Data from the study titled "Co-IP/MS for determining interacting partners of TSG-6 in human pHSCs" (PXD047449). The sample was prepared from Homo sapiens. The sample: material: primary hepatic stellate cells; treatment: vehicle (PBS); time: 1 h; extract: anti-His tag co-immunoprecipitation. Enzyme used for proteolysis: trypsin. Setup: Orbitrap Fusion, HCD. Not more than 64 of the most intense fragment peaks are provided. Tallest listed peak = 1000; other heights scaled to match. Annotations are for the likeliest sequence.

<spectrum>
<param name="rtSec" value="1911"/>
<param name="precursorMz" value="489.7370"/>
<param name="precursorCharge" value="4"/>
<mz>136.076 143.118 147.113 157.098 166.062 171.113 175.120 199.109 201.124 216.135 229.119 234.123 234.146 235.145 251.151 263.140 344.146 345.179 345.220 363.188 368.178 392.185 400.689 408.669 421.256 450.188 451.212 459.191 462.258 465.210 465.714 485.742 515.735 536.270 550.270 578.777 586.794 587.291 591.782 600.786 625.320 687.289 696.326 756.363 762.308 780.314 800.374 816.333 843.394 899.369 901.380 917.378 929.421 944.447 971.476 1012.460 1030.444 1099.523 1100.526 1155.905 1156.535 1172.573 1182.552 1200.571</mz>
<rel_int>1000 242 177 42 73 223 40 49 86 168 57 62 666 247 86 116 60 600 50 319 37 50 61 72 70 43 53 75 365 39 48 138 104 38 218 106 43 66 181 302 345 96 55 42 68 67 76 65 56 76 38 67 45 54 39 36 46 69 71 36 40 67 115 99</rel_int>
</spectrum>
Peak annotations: 136.076 -> imm. Y, 234.146 -> y2, 345.179 -> y3-H2O, 462.258 -> y4, 625.320 -> y5, 363.188 -> y3, 600.786 -> b10++, 235.145 -> int. YV-CO, 143.118 -> a2, 171.113 -> b2, 591.782 -> b10-H2O++, 147.113 -> y1, 216.135 -> y2-H2O, 485.742 -> b8++, 263.140 -> int. YV, 1182.552 -> b10-H2O, 1200.571 -> b10, 201.124 -> int. VE-CO, 251.151 -> int. IH, 1100.526 -> b9 M+1, 421.256 -> b4, 1099.523 -> b9, 1172.573 -> a10, 229.119 -> int. VE, 392.185 -> int. YVE, 756.363 -> y6
Sequence: AVIHYRDDETMYVESK
Match probability: 99%
Mods: none | Monoisotopic mass: 1954.9095 Da | Share of listed intensity explained: 72% | Protein match: Actin-related protein 2/3 complex subunit 2 (ARPC2, O15144) | Residues: 142-157 | Precursor neutral mass: 1954.919 Da | Residues the ladder does not order: A1-V2, I3-H4, Y5-D8